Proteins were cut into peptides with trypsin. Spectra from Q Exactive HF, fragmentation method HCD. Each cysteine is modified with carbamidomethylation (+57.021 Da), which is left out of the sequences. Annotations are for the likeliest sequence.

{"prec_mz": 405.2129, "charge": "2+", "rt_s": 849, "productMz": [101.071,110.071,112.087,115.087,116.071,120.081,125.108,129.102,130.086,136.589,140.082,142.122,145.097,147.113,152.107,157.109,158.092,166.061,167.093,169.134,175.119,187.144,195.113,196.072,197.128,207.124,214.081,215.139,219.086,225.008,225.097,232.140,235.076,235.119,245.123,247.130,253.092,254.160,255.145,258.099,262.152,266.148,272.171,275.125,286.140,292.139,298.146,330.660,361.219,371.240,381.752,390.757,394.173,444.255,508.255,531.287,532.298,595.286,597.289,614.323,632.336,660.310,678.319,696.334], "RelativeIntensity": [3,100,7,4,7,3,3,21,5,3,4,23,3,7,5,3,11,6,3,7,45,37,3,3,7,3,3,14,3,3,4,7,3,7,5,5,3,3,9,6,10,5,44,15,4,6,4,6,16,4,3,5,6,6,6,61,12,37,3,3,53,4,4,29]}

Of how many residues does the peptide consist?
Peptide length = 7 residues.

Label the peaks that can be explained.
112.087,Imm-R-NH3
157.109,y1-H2O
158.092,y1-NH3
175.119,y1
187.144,a2
197.128,b2-H2O
215.139,b2
245.123,y2-NH3
262.152,y2
266.148,y5-CH4SO²⁺
298.146,y5²⁺
361.219,y3
444.255,y4-CH4SO
508.255,y4
531.287,y5-CH4SO
595.286,y5
632.336,y6-CH4SO
678.319,y6-H2O
696.334,y6

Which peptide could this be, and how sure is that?
ITSM(ox)VSR (0.99)

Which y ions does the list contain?
y1, y2, y3, y4, y5 and y6.